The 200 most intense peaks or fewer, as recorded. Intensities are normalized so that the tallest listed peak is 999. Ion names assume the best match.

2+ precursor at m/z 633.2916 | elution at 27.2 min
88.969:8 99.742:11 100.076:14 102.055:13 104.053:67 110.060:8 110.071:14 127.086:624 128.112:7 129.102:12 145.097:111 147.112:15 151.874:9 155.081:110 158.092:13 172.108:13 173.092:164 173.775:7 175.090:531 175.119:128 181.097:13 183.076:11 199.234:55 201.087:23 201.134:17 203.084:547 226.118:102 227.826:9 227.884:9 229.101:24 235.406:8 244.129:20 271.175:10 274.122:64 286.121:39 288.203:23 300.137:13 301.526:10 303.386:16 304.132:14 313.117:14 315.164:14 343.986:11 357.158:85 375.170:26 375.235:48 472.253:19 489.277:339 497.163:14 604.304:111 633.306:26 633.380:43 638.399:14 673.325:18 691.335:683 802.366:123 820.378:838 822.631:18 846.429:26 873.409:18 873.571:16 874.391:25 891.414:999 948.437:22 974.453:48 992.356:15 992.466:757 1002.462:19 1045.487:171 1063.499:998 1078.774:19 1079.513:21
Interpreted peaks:
y1 +R: 175.119
y2 +L: 288.203
y3 +S: 375.235
y4 +N: 489.277
y5 +D: 604.304
y6 +S: 691.335
y7 +E: 820.378
y8 +A: 891.414
y9 +T: 992.466
y10 +A: 1063.499
b2 +AM: 203.084
b3 +A: 274.122
b4 +T: 375.170
y1-NH3: 158.092
y2-NH3: 271.175
y4-NH3: 472.253
y6-H2O: 673.325
y7-H2O: 802.366
y8-H2O: 873.409
y8-NH3: 874.391
y9-H2O: 974.453
y10-H2O: 1045.487
b4-H2O: 357.158
a2: 175.090
int AT-CO: 145.097
int AT-H2O: 155.081
int AT: 173.092
int AE-H2O: 183.076
int AE: 201.087
int ATA-H2O: 226.118
int ATA: 244.129
int MAT-H2O: 286.121
int MAT: 304.132
int NSL: 315.164
immonium E: 102.055
immonium M: 104.053
Best candidate: AMATAESDNSLR (confidence 0.99)
PTMs: none | Molecular formula: C49H84N16O21S | Calculated monoisotopic mass: 1264.5718 Da | Precursor mass error: -2.5 ppm | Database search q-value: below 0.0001 | Measured neutral mass: 1264.569 Da

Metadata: The material is from Schistosoma mansoni. Sample conditions: material: esophageal fragment of adult worm; time: adult, 45 days after mouse infection. Proteins were digested with trypsin. Measured on Q Exactive HF.